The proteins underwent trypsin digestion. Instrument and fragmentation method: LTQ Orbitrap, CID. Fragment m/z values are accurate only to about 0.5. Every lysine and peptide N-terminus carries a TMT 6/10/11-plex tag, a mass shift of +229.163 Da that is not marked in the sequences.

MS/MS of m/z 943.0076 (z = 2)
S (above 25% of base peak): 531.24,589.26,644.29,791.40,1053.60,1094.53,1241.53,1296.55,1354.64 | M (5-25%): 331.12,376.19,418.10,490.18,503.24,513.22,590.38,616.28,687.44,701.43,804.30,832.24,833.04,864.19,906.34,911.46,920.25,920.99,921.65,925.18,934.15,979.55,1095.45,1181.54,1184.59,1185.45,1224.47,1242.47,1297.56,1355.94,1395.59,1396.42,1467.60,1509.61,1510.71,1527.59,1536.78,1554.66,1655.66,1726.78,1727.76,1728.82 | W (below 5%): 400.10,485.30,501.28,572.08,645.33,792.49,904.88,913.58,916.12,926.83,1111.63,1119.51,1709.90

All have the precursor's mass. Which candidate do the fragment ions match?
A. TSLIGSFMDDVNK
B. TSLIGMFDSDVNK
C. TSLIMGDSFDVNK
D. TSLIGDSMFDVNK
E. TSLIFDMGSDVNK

B
Ion matches (b and y): 17 for A, 23 for B, 17 for C, 17 for D and 19 for E.

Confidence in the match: 99%
Annotated peaks:
* 376.19 = y1+
* 490.18 = y2+
* 589.26 = y3+
* 791.40 = y5+
* 906.34 = y6+
* 1053.60 = y7+
* 1184.59 = y8+
* 1241.53 = y9+
* 1354.64 = y10+
* 1467.60 = y11+
* 1554.66 = y12+
* 331.12 = b1+
* 418.10 = b2+
* 531.24 = b3+
* 644.29 = b4+
* 701.43 = b5+
* 979.55 = b7+
* 1094.53 = b8+
* 1181.54 = b9+
* 1296.55 = b10+
* 1395.59 = b11+
* 1509.61 = b12+
* 687.44 = y4-NH3+
* 1224.47 = y9-NH3+
* 1536.78 = y12-H2O+
* 400.10 = b2-H2O+
* 513.22 = b3-H2O+
* 503.24 = a3+
* 616.28 = a4+
* 934.15 = precursor-H2O++
* 590.38 = y3+ 13C
* 645.33 = b4+ 13C
* 792.49 = y5+ 13C
* 1095.45 = b8+ 13C
* 1185.45 = y8+ 13C
* 1242.47 = y9+ 13C
* 1297.56 = b10+ 13C
* 1396.42 = b11+ 13C
* 1510.71 = b12+ 13C